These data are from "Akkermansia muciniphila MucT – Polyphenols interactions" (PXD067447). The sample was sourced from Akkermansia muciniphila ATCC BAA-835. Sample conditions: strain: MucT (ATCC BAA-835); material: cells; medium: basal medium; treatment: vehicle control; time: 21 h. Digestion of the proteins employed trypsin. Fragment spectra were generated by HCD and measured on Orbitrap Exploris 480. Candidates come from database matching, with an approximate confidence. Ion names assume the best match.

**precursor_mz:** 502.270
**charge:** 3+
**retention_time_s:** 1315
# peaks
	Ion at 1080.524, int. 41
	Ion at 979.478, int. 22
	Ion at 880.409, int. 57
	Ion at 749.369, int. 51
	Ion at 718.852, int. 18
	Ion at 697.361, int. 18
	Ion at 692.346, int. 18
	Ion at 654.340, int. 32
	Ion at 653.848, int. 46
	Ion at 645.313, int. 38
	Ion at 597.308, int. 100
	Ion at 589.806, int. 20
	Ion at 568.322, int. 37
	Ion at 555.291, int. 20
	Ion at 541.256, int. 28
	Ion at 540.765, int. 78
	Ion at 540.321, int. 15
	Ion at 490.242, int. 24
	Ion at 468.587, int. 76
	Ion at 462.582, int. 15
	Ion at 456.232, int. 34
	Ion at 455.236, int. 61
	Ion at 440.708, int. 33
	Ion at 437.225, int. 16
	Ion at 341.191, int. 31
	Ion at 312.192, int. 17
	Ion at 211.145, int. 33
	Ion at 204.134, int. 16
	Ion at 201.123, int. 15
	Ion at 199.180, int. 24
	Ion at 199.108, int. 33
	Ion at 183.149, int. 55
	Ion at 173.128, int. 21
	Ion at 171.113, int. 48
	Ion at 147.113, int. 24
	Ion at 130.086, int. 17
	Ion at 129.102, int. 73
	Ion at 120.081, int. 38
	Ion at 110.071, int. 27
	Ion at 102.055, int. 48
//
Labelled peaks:
147.11  y1
204.13  y2
341.19  y3
555.29  y5
692.35  y6
749.37  y7
880.41  y8
440.71  y8^2
979.48  y9
490.24  y9^2
1080.52  y10
540.77  y10^2
597.31  y11^2
653.85  y12^2
468.59  y13^3
199.11  b2
312.19  b3
129.10  y1-H2O
130.09  y1-NH3
171.11  a2
173.13  int TV-CO
183.15  int PI-CO
201.12  int TV
211.15  int PI
110.07  H immonium
What it could be: {"TPIITVMGHVDHGK": "high, 99%"}
Monoisotopic mass: 1503.7868 Da
Share of listed intensity explained: 69%
Backbone bonds with an ion: 12 of 13
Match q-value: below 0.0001
Protein match: Translation initiation factor IF-2 (infB, B2UQQ3)
Organism: Akkermansia muciniphila
Measured neutral mass: 1503.788 Da
Residues whose order the peaks leave open: V10-D11